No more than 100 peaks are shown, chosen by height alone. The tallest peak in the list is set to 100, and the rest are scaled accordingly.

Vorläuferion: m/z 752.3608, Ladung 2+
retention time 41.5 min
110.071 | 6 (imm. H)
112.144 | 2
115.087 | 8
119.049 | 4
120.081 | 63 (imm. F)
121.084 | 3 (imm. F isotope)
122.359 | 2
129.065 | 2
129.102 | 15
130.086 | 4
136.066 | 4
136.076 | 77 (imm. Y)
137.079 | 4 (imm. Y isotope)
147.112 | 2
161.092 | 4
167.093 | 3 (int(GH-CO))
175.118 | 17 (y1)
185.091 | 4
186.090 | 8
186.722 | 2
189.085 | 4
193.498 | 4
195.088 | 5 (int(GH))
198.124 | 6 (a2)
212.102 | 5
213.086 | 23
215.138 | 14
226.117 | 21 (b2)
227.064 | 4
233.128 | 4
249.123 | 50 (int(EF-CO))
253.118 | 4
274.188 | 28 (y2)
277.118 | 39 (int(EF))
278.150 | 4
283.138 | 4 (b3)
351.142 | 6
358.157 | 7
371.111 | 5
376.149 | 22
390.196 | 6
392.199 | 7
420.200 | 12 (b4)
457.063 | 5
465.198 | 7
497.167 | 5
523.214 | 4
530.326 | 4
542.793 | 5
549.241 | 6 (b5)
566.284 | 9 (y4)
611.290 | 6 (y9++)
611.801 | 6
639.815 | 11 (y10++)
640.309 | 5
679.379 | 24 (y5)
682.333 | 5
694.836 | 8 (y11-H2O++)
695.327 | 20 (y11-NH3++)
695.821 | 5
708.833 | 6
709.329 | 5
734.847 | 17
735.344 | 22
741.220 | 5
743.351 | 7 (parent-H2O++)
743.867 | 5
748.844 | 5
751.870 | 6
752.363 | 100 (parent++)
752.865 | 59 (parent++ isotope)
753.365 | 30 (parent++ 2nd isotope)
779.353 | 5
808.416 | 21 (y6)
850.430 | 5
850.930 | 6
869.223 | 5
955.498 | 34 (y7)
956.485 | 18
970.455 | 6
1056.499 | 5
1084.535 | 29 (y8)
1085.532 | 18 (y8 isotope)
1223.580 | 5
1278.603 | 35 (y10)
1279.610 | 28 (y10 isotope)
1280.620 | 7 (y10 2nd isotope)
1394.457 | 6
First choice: PQGHEFELYEVR, probability 0.99
PTMs: none; Calculated mass: 1502.7154 Da; Matched intensity: 68%; Neutral mass: 1502.707 Da

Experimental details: Sample source (organism): Homo sapiens. Note that fragmentation was by HCD.